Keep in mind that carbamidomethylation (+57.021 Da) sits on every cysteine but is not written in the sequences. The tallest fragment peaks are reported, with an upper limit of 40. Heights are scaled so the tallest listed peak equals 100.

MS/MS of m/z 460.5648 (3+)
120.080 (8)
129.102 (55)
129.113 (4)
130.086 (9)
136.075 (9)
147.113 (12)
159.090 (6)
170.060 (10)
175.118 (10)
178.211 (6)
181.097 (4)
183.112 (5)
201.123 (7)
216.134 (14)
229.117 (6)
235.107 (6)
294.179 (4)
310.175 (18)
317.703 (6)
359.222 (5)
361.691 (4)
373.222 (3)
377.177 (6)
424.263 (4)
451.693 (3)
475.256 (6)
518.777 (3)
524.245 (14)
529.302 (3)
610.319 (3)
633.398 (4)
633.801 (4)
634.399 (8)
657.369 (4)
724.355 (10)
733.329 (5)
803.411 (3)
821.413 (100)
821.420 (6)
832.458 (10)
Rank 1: LDDSKPSLFSDR, firm
Elemental formula: C59H94N16O22
Explained intensity: 49%
Bond coverage: 9 of 11
Measured neutral mass: 1378.673 Da
Order taken from the database: S7-L8, S10-D11
Identified fragments:
175.118,y1
377.177,y3
524.245,y4
724.355,y6
821.413,y7
475.256,y8(2+)
518.777,y9(2+)
633.801,y11(2+)
229.117,b2
201.123,a2
216.134,SK internal
235.107,FS internal
120.080,imm(F)
129.113,imm(R)

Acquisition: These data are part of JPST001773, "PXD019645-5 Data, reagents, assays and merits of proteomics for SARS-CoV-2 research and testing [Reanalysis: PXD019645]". The protease here was trypsin. The measurements were made on Orbitrap Fusion Lumos.